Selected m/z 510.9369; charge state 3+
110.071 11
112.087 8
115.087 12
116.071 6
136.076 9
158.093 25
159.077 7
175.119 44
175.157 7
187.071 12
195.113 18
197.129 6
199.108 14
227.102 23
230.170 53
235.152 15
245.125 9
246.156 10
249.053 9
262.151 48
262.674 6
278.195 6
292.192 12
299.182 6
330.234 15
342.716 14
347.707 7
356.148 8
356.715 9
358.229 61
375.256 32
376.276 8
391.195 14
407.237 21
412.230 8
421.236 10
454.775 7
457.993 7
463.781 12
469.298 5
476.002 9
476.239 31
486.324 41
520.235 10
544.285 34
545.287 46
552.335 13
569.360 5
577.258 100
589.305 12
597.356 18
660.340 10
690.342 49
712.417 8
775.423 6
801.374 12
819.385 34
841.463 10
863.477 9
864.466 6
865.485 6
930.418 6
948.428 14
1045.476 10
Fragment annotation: y1 +R (175.119); y2 +S (262.151); y3 +E (391.195); y4 +E (520.235); y5 +G (577.258); y6 +I (690.342); y7 +E (819.385); y8 +E (948.428); y9 +P (1045.476); b2 +QK(+229.16) (486.324); b3^2 +P (292.192); b4 +E (712.417); b4^2 (356.715); b5 +E (841.463); b5^2 (421.236); y1-17 (158.093); y2-17 (245.125); y7-18 (801.374); y8-18 (930.418); b2-17 (469.298); b2-17^2 (235.152); b4-18^2 (347.707); b5-18^2 (412.230); int. GE-28 (159.077); int. GE (187.071); int. PE-28 (199.108); int. PE (227.102); int. PEE (356.148); imm(R-17) (112.087); whole tag (230.170)
Possible sequences:
#1 QK(+229.16)PEEIGEESR (prob. 99%)
Elemental formula: C61[13C]4H108N17[15N]O24
Theoretical neutral mass: 1529.7888 Da
Precursor error: +0.0 ppm
Explained intensity: 56%
Bond coverage: 9 of 10
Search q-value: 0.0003
Protein: Golgin subfamily B member 1 (GOLGB1, Q14789)
Protein positions: 1466-1476
Stretches of unproven order: Q1-K2

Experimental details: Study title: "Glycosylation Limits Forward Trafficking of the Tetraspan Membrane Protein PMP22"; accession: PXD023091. Sample from Homo sapiens. Experimental condition: strain: HEK293; material: cell lysate; treatment: anti-myc co-immunoprecipitation (PMP22 bait); extract: anti-myc immunoprecipitate; method: TMT 6-plex, MudPIT LC-MS/MS. The protein sample was treated with trypsin for digestion. Fragmented by HCD.